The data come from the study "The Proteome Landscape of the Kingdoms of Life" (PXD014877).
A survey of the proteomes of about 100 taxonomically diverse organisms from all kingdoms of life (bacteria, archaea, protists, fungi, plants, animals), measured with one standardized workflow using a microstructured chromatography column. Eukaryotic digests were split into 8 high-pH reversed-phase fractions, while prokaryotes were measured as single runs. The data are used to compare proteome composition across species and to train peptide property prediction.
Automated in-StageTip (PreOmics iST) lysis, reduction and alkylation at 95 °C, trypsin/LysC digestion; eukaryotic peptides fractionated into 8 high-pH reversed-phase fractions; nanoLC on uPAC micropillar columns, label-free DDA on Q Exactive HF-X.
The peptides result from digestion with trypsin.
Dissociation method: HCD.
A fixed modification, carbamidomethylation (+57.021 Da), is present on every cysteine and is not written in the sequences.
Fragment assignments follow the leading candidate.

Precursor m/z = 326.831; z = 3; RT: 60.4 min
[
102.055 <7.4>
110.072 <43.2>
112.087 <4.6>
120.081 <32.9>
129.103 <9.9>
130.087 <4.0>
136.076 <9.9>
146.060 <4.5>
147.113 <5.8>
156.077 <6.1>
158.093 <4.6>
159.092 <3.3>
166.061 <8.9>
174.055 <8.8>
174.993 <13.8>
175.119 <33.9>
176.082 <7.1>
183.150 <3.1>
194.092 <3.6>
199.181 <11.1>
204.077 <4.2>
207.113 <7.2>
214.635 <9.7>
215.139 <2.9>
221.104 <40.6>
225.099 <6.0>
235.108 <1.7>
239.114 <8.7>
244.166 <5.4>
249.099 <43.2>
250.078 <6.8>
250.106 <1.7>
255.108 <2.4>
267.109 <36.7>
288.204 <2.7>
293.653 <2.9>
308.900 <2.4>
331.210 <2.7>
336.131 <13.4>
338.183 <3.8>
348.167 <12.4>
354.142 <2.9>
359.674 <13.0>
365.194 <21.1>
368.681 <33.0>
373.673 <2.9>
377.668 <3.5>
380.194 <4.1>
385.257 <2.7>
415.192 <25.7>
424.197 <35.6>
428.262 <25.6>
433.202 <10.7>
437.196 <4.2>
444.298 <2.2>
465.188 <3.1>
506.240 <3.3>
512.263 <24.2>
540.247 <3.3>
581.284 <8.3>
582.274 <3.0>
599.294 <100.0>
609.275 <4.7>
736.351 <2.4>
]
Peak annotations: y1 = 175.119; y2 = 365.194; y3 = 512.263; y4 = 599.294; y5 = 736.351; y5++ = 368.681; y6++ = 433.202; b3 = 380.194; y1-NH3 = 158.093; y2-NH3 = 348.167; y4-H2O = 581.284; y4-NH3 = 582.274; y5-H2O++ = 359.674; y6-H2O++ = 424.197; a2 = 215.139; internal SF-CO = 207.113; internal HS = 225.099; internal SF = 235.108; internal EH-CO = 239.114; internal EH-H2O = 249.099; internal EH = 267.109; internal EHS-H2O = 336.131; internal EHS = 354.142; E immonium = 102.055; H immonium = 110.072; R-NH3 immonium = 112.087; F immonium = 120.081; W immonium = 159.092
Peptide: IEHSFW[+3.9949]R - very likely
Formula: C45H63N13O12
Monoisotopic mass: 977.4719 Da
Matched intensity: 66%
Backbone bonds with an ion: 6 of 6